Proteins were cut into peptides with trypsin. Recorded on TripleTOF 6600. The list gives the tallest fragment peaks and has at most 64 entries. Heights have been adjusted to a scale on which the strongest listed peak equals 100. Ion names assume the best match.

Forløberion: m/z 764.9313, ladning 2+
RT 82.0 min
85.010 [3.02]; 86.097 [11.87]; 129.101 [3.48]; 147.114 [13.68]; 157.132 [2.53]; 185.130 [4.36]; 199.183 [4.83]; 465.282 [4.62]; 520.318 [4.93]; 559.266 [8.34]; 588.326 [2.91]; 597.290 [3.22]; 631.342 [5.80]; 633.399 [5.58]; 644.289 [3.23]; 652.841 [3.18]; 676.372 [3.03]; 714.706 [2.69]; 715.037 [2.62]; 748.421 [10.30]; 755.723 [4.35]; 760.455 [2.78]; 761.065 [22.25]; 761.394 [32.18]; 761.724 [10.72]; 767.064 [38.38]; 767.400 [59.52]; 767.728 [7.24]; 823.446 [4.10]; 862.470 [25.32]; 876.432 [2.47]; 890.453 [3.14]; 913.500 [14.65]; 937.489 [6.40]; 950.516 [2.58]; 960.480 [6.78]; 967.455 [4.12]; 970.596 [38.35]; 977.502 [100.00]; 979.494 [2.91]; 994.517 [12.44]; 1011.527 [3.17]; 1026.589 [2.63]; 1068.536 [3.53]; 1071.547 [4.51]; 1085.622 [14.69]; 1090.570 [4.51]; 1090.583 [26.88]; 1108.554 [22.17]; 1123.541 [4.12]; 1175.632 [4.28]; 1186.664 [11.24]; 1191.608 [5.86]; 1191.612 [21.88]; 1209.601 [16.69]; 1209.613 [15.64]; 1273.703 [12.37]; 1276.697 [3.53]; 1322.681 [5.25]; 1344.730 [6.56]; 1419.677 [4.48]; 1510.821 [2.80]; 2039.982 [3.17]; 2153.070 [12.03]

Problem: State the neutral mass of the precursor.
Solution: 1527.848 Da, where the mass equals 2 times (m/z − 1.00728).

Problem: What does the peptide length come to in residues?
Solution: Its length is 15 residues.

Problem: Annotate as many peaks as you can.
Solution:
* 147.11 = y1
* 760.46 = y7
* 970.60 = y9
* 1085.62 = y10
* 1186.66 = y11
* 1273.70 = y12
* 1344.73 = y13
* 185.13 = b2
* 559.27 = b6
* 129.10 = y1-H2O
* 967.46 = b10-NH3
* 157.13 = a2
* 86.10 = imm(L/I)

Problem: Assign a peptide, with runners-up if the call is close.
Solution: LAASTDPLNTVLSVK, 0.99